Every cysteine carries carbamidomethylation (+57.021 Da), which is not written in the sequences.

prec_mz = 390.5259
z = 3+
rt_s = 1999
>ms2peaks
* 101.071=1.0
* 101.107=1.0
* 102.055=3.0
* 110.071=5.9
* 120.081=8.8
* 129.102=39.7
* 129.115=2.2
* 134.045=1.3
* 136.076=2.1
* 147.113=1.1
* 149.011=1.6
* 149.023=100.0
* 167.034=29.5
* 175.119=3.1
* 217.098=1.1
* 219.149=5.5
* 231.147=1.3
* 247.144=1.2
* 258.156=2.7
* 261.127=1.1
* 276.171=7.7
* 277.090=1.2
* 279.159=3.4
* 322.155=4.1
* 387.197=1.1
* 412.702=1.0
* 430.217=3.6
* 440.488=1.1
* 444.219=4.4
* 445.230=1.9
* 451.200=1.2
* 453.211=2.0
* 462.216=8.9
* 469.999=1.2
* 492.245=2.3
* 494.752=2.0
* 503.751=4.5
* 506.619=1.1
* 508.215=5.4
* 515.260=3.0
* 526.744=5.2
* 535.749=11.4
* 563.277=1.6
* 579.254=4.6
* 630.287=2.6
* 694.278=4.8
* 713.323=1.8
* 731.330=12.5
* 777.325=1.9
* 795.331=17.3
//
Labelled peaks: y7 795.331, y7-CH4SO 731.330, y9++ 535.749, y8++ 462.216, immonium F 120.081, a2 219.149, y4 508.215, y9-H2O++ 526.744, y6 694.278, y5 579.254, y9-CH4SO++ 503.751, y4-CH4SO 444.219, y2 322.155, y8-CH4SO++ 430.217, y1 175.119, y5-CH4SO 515.260, immonium E 102.055, y2-CH4SO 258.156, y6-CH4SO 630.287, internal FKTD 492.245, immonium R 129.115, y8-H2O++ 453.211, y7-H2O 777.325, b2 247.144, y3 451.200, y3-CH4SO 387.197, y3-H2O++ 217.098, immonium K 101.107
Sequences that fit:
1) VFKTDAGEM(+15.99)R, 0.99
Calculated mass: 1168.5547 Da; Share of listed intensity explained: 38%; Backbone bonds with an ion: 9 of 9; Residues whose order the peaks leave open: none

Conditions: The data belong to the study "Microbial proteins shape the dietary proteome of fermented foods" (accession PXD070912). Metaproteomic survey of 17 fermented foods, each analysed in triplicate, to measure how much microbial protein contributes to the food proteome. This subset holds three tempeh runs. Experimental condition: material: tempeh; extract: SDS lysate, S-Trap tryptic peptides. The proteins were cleaved with trypsin. Mass spectrometer Orbitrap Exploris 480, fragmentation HCD.